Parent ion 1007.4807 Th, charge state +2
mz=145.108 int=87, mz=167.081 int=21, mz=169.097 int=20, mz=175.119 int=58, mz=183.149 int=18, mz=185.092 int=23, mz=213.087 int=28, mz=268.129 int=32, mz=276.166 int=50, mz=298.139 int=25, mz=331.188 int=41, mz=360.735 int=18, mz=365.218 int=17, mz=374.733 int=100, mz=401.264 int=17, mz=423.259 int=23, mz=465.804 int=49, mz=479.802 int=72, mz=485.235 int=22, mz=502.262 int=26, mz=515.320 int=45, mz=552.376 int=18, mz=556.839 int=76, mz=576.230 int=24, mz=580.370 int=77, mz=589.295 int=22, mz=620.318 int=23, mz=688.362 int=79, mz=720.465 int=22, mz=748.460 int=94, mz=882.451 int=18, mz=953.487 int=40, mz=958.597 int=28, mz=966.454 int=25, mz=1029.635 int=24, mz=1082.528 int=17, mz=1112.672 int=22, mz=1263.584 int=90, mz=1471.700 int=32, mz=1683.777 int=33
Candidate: (+144.10)-WPDFNQEAYVGGTMVR 0.90
Modified residues: an iTRAQ 4-plex tag on the N-terminus | Theoretical neutral mass: 2012.9536 Da | Error: -3.4 ppm | Matched intensity: 22% | Measured neutral mass: 2012.947 Da | Residues the ladder does not order: P2-D3, F4-Q6, Y9-V10, G11-V15
What each peak is:
ion	m/z
whole tag	145.108
y1	175.119
b1	331.188
y9	953.487
y15	1683.777
y13	1471.700
y6	620.318
y8	882.451
y10	1082.528

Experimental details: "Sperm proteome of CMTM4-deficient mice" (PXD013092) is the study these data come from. Taxon: Mus musculus. Sample conditions: material: sperm; itraq mix: Cmtm4 knockout and wild type. Digest: trypsin. Analysis was carried out on Q Exactive.